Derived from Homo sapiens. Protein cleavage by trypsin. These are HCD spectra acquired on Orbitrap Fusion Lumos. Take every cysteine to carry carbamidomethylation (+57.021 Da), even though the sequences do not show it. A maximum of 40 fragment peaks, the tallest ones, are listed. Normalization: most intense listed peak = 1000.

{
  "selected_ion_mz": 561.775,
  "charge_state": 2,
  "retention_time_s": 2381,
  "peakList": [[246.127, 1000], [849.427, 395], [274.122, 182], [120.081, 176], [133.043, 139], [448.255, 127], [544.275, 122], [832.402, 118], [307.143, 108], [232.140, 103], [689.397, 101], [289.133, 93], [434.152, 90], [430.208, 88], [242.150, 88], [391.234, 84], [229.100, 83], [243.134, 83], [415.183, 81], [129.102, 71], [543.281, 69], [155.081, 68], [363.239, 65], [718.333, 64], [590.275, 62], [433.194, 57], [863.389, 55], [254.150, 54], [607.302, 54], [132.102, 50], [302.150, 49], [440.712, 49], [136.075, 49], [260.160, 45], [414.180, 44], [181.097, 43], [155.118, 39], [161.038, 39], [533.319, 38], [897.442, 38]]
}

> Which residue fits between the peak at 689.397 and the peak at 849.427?
With a residue mass of 160.031, cysteine (C) with carbamidomethylation matches the gap of 160.030.

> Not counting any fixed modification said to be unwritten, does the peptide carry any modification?
No modifications to list.

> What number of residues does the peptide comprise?
The peptide has 9 residues.

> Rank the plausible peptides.
CICKPGFQL
Assignment confidence: 0.95

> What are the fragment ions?
a2 246.127
y7 849.427
b2 274.122
F immonium 120.081
a1 133.043
y5-NH3 544.275
y7-NH3 832.402
y6 689.397
internal-CK 289.133
b3 434.152
internal-PGFQ 430.208
y2-H2O 242.150
y2-NH3 243.134
internal-PG 155.081
b7 863.389
y1 132.102
internal-PGF 302.150
y2 260.160